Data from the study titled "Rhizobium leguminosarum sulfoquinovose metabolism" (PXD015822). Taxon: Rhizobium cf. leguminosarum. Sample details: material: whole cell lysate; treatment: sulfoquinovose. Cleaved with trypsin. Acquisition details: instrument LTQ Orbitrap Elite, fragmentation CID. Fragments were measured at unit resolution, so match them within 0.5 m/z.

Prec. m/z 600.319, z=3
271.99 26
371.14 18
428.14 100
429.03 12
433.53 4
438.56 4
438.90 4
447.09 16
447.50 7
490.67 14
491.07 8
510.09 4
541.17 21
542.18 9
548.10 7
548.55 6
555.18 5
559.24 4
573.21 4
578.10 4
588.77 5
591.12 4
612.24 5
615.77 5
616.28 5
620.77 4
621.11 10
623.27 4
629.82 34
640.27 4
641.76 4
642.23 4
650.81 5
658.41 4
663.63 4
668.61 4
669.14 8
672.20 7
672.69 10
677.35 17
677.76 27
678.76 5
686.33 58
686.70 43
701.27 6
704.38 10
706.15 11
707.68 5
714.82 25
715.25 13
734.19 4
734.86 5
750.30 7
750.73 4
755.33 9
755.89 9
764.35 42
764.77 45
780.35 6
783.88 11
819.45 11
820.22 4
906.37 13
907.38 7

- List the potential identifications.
  SVHVTAANISDYLGVPR - near certain

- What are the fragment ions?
  271.99 y2, 371.14 y3, 428.14 y4, 541.17 y5, 704.38 y6, 819.45 y7, 906.37 y8, 780.35 b8, 447.09 b9^2, 490.67 b10^2, 629.82 b12^2, 686.70 b13^2, 714.82 b14^2, 764.77 b15^2, 677.35 b13-H2O^2, 755.33 b15-H2O^2, 429.03 y4+i, 542.18 y5+i, 907.38 y8+i